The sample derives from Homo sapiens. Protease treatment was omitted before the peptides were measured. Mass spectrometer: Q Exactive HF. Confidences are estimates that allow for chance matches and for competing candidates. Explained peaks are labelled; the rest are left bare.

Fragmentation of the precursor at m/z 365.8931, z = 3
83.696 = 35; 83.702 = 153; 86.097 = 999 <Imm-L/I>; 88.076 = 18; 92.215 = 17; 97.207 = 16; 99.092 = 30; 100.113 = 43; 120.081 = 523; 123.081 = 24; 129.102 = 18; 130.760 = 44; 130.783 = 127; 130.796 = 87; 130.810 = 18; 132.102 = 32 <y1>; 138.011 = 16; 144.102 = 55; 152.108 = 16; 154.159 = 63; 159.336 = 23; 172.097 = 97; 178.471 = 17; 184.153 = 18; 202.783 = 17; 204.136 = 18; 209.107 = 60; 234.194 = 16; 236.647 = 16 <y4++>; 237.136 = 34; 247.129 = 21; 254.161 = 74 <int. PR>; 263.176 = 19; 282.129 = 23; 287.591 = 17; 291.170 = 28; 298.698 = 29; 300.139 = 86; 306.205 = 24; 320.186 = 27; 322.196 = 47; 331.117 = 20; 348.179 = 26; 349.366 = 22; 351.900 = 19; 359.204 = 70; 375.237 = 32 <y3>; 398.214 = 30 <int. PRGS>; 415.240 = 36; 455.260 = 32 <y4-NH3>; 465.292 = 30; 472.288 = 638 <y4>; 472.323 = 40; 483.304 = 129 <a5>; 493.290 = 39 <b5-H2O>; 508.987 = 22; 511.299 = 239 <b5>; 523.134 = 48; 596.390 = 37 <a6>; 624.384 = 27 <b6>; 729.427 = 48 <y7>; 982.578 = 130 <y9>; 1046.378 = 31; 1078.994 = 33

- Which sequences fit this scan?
    LPRGSIPRSL | 99%

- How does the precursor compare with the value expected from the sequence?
  Theory gives m/z 365.8926; the error is then +1.3 ppm.

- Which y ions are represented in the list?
  y1, y3, y4, y7 and y9.

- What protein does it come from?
  DNA replication licensing factor MCM6 (MCM6, Q14566), residues 215 to 224.

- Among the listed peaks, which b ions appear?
  b5 and b6.